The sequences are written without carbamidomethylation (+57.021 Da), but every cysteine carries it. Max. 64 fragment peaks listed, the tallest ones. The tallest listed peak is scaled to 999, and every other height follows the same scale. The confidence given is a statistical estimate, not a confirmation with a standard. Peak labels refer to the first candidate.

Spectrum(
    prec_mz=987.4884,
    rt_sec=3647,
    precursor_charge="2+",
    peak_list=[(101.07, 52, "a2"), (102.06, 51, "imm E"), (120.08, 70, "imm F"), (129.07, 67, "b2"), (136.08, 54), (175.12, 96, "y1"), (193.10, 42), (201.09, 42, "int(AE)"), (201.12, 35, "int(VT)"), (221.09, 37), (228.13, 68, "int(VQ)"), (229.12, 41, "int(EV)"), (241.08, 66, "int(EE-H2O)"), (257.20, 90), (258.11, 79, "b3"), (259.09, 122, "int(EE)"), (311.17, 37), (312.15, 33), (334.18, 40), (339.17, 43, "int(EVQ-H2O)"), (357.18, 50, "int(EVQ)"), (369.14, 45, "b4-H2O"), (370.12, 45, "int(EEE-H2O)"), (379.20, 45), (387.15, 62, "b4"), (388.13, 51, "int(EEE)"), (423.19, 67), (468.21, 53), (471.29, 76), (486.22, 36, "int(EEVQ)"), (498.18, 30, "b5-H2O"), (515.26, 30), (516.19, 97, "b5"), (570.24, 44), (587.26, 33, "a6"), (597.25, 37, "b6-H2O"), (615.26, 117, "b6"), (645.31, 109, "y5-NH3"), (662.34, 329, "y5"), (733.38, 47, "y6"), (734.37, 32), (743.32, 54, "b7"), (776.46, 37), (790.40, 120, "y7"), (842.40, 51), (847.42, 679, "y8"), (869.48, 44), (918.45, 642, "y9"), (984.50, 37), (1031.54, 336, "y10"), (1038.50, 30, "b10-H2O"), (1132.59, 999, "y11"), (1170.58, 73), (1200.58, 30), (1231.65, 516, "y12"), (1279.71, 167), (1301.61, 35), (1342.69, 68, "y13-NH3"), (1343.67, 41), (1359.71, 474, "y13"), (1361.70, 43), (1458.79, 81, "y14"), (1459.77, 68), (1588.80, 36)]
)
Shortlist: {"GAEEEVQVTLAGGAPWGFR": "99%"}
Molecular formula: C88H132N24O28; Calculated monoisotopic mass: 1972.9643 Da; Matched intensity: 82%; Cleavages seen: 14 of 18; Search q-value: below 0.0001; Protein: Synaptopodin 2-like protein (Synpo2l, Q8BWB1); Position in protein: 2-20; Taxon: Mus musculus

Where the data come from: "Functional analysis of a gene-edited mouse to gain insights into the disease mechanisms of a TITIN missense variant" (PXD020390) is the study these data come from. In terms of species, the sample is from Mus musculus. Recorded for this sample: material: heart. The protein sample was treated with trypsin for digestion. The measurements were made on Q Exactive.